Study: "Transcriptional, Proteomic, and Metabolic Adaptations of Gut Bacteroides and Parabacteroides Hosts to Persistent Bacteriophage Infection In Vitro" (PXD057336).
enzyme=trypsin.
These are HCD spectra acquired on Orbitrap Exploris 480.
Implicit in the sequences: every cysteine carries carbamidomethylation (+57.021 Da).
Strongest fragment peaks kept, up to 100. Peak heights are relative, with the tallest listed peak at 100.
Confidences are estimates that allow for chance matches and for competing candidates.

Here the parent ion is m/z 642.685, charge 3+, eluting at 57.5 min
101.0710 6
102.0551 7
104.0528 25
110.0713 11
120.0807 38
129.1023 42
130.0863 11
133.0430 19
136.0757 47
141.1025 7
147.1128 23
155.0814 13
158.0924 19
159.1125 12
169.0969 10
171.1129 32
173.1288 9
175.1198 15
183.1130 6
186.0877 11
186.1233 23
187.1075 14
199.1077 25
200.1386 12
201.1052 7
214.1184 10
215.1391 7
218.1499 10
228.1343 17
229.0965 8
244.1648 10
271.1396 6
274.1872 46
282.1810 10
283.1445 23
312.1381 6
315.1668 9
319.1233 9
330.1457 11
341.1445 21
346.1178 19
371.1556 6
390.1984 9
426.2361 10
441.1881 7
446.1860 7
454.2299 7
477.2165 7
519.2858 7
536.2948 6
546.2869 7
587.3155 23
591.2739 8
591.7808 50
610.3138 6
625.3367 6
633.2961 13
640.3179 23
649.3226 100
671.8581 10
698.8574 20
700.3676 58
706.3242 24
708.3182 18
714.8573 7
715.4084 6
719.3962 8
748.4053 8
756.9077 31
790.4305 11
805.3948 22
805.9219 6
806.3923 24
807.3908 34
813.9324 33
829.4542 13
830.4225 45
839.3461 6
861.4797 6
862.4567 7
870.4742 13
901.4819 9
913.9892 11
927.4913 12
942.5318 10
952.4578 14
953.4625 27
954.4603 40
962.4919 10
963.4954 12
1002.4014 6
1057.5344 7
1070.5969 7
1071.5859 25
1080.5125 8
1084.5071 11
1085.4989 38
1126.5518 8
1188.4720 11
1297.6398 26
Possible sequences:
  VSLNLGSNAQINKPTDVR - 99%
Mods: none; Formula: C81H140N26O28; Calculated mass: 1925.0330 Da; Observed mass: 1925.033 Da
Peak labels: 101.0710: imm(Q), 158.0924: y1-NH3, 159.1125: a2, 169.0969: b2-H2O, 175.1198: y1, 187.1075: b2, 274.1872: y2, 282.1810: b3-H2O, 315.1668: int. SLN, 587.3155: y5, 671.8581: y12++, 700.3676: y13++, 715.4084: y6, 756.9077: y14++, 813.9324: y15++, 829.4542: y7, 870.4742: y16++, 913.9892: y17++, 942.5318: y8, 1070.5969: y9
Further peaks fit a co-eluting peptide: NACWVPGTDHASIATEAK (3+, m/z 643.30): 147.1128: y1, 186.0877: b2, 218.1499: y2, 346.1178: b3, 719.3962: y7, 790.4305: y8, 927.4913: y9, 1297.6398: y13